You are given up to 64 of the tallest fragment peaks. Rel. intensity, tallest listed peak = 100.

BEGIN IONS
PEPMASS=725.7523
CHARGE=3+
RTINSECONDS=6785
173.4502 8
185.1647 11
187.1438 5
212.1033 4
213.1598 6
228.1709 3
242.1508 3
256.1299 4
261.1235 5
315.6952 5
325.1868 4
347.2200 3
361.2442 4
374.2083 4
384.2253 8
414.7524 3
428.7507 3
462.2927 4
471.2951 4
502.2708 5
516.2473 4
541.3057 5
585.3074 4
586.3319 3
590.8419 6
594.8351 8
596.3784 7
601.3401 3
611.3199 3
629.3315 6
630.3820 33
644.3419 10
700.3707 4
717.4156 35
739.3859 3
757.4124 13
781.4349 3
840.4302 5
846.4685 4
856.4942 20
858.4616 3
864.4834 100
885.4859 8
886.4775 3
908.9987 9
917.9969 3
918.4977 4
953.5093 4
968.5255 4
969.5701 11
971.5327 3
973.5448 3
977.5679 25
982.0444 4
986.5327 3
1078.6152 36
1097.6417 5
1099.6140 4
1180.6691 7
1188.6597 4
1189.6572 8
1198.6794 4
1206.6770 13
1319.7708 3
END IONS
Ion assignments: 361.24 y3, 462.29 y4, 630.38 y6, 315.70 y6++, 717.42 y7, 864.48 y8, 977.57 y9, 1078.62 y10, 1206.68 y11, 1319.77 y12, 918.00 y17++, 982.04 y18++, 213.16 b2, 596.38 b6, 347.22 b7++, 856.49 b8, 428.75 b8++, 969.57 b9, 1097.64 b10, 1198.68 b11, 846.47 y8-H2O, 1188.66 y11-H2O, 1189.66 y11-NH3, 594.84 y11-H2O++, 781.43 y14-H2O++, 909.00 y17-H2O++, 973.54 y18-NH3++, 1180.67 b11-H2O, 590.84 b11-H2O++, 185.16 a2, 228.17 int(VK), 242.15 int(IQ), 256.13 int(PGT), 261.12 int(PY), 374.21 int(PYI), 384.23 int(KPGT), 516.25 int(PGTPY), 629.33 int(PGTPYI), 918.50 y17++ isotope
Candidate peptides:
  LVKPGTPYIQTIFSPATTLK (99%)
Modified residues: none
Formula: C103H167N23O28
Calculated monoisotopic mass: 2174.2351 Da
Matched intensity: 78%
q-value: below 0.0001
Order not fixed by the main ion series: L1-V2, P4-T6, P15-A16, T18-K20

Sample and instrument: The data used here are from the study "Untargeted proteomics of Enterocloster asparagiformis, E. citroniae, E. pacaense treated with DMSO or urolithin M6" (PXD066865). Sample details: material: cell lysate; treatment: vehicle (DMSO); time: 4 h. Digestion protease: trypsin. Instrument used: Orbitrap Fusion.